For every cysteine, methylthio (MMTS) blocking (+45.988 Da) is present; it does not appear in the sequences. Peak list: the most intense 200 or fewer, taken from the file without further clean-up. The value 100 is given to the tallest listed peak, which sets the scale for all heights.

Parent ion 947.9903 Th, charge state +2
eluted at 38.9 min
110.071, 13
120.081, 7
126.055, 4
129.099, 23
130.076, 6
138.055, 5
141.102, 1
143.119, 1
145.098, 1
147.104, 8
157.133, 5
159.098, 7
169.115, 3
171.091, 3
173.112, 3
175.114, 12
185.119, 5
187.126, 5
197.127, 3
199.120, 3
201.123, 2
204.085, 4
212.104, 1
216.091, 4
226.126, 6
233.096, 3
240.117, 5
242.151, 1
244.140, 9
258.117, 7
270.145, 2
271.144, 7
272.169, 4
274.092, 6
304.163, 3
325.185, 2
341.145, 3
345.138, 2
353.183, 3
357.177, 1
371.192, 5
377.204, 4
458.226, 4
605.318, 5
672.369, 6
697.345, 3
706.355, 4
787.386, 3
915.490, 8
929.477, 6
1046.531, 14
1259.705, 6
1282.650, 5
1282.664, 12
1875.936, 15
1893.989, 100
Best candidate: EQLIEHVMKDEASIPR (confidence 99%)
Modified residues: none | Calculated mass: 1893.9618 Da | Error: +2.2 ppm | Share of listed intensity explained: 19% | Cleavages seen: 8 of 15 | Residues whose order the peaks leave open: E1-L3, H6-V7, E11-I14, P15-R16
Fragment annotation: 1046.53 y9, 110.07 Imm-H, 1282.66 y11, 915.49 y8, 672.37 y6, 371.19 b3, 706.36 y12++, 272.17 y2, 353.18 b3-H2O, 787.39 y7, 697.35 y12-H2O++

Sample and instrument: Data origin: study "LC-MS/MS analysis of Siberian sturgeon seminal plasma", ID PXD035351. Material from Acipenser baerii was analysed. Proteomic characterisation of seminal plasma from mature male Siberian sturgeon after hormone-induced spermiation, combining gel-free LC-MS/MS with 2DE and blue native/SDS-PAGE. There are no experimental groups; six males were sampled and each sample was acquired over several MS1 scan ranges. Recorded for this sample: material: seminal plasma; treatment: LH-RH injection. For digestion, trypsin was used. Spectra from Orbitrap Exploris 480.